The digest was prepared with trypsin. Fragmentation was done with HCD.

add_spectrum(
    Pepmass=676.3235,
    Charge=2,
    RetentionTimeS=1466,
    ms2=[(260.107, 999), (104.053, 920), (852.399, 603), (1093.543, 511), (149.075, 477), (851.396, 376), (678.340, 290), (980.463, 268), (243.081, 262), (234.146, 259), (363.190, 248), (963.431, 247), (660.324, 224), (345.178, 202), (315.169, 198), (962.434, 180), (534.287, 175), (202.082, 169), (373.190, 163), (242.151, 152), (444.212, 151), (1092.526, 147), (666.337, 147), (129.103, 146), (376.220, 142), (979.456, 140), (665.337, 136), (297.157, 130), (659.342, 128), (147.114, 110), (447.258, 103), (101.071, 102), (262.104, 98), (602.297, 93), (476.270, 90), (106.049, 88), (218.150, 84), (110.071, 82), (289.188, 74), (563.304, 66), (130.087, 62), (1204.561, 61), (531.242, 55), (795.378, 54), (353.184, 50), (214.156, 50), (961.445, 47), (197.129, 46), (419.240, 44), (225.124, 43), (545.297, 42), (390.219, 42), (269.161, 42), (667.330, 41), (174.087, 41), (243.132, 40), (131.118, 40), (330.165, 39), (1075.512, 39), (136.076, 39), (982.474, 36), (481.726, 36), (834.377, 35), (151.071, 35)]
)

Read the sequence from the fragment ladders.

The neutral mass of the precursor (m/z 676.3235, 2+) is 1350.632 Da.

With water plus a proton (19.018) as the starting point, the y ladder from the C-terminus reads:
y1 147.114: +128.096 = K
y2 218.150: +71.036 = A
y3 289.188: +71.038 = A
y4 376.220: +87.032 = S
y5 447.258: +71.038 = A
y6 534.287: +87.029 = S
y7 665.337: +131.050 = M
y9 851.396: +186.059 = a gap that could be A + D, or E + G
y10 979.456: +128.060 = Q
y11 1092.526: +113.070 = L/I
Subtract the last y ion from the whole peptide (MH+): 259.11 = a gap that could be C + R, or M + Q

Here is the b series, read from the N-terminus and starting from a proton (1.007):
b2 260.107: +259.100 = a gap that could be C + R, or M + Q
b3 373.190: +113.083 = L/I

Partial sequence: {259.100}LQ{186.059}MSASAAK. Leu and Ile weigh the same, so both are written L.

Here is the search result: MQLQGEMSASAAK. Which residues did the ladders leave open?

259.100 = MQ (calculated 259.099)
186.059 = GE (calculated 186.064)
Calculated mass 1350.627 Da; observed 1350.632 Da.

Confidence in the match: 0.99
Peak labels: Q immonium 101.07 | M immonium 104.05 | y1-H2O 129.10 | y1-NH3 130.09 | y1 147.11 | int(QL-CO) 214.16 | y2 218.15 | int(QL) 242.15 | b2-NH3 243.08 | b2 260.11 | y3 289.19 | b3 373.19 | y4 376.22 | y5 447.26 | y6 534.29 | y12-NH3²⁺ 602.30 | y7 665.34 | y9-NH3 834.38 | y9 851.40 | y10-H2O 961.45 | y10-NH3 962.43 | y10 979.46 | y11-NH3 1075.51 | y11 1092.53